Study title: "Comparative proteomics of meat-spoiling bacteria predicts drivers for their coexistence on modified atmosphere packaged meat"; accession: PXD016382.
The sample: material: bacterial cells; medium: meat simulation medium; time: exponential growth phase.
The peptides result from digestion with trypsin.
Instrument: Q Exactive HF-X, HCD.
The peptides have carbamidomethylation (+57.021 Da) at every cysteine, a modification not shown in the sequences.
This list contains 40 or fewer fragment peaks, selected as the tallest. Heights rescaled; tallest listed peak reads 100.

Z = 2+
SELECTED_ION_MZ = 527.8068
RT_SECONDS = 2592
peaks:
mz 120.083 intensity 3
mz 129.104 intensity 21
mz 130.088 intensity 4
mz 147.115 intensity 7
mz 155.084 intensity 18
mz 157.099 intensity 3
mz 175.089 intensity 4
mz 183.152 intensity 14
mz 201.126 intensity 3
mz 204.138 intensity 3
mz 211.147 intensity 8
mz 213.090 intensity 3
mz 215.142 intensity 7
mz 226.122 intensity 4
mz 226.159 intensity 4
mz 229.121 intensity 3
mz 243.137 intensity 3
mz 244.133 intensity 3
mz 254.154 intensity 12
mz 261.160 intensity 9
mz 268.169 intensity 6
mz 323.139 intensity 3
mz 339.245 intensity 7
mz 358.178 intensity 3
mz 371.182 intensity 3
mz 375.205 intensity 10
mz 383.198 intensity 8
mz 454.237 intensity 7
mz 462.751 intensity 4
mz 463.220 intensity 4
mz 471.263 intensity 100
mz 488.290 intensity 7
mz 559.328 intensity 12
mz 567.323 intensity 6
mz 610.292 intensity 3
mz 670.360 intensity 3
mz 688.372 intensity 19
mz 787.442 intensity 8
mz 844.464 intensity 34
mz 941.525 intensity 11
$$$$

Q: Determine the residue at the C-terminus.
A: Lysine, written K.

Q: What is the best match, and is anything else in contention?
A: EPRLALNNK (fairly high)

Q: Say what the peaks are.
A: 147.115 -> y_1; 261.160 -> y_2; 375.205 -> y_3; 488.290 -> y_4; 559.328 -> y_5; 129.104 -> y_1-18; 130.088 -> y_1-17; 244.133 -> y_2-17; 358.178 -> y_3-17; 471.263 -> y_4-17

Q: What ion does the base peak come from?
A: The ion observed at m/z 471.263 is y_4-17. It represents the last 4 residues (LNNK), charge 1+ after loss of ammonia.